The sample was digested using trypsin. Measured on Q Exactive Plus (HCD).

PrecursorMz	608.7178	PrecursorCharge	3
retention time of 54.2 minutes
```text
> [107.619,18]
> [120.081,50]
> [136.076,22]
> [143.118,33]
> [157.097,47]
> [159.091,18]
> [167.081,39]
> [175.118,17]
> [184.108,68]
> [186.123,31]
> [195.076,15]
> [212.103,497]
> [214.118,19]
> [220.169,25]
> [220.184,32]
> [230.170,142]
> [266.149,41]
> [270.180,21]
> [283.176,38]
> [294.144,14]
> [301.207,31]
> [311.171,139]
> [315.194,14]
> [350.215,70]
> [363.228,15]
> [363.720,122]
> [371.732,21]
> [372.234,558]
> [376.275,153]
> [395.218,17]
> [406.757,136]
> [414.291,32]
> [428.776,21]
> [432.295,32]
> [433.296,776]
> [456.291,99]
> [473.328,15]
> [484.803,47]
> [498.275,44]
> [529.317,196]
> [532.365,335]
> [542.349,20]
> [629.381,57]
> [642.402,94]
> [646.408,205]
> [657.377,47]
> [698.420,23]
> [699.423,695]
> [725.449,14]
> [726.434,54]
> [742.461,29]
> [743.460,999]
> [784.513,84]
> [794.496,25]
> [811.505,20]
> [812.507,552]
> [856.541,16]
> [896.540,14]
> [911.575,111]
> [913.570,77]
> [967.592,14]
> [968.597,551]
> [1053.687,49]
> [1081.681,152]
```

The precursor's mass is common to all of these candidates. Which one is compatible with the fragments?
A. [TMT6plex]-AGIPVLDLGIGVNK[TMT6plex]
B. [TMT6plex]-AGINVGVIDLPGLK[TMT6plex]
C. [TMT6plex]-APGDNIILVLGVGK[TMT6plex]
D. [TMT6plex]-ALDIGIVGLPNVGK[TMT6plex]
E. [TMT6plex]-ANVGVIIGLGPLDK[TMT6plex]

D, namely [TMT6plex]-ALDIGIVGLPNVGK[TMT6plex].

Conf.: 99%
Annotated peaks: 376.275: y1 | 433.296: y2 | 532.365: y3 | 646.408: y4 | 743.460: y5 | 372.234: y5^2 | 856.541: y6 | 428.776: y6^2 | 913.570: y7 | 301.207: b1 | 414.291: b2 | 529.317: b3 | 642.402: b4 | 699.423: b5 | 812.507: b6 | 911.575: b7 | 968.597: b8 | 1081.681: b9 | 629.381: y4-17 | 315.194: y4-17^2 | 726.434: y5-17 | 363.720: y5-17^2 | 896.540: y7-17 | 794.496: b6-18 | 784.513: a6 | 1053.687: a9 | 157.097: VG internal | 184.108: PN-28 internal | 186.123: NV-28 internal | 212.103: PN internal | 214.118: NV internal | 270.180: GIV internal | 311.171: PNV internal | 230.170: cleaved tag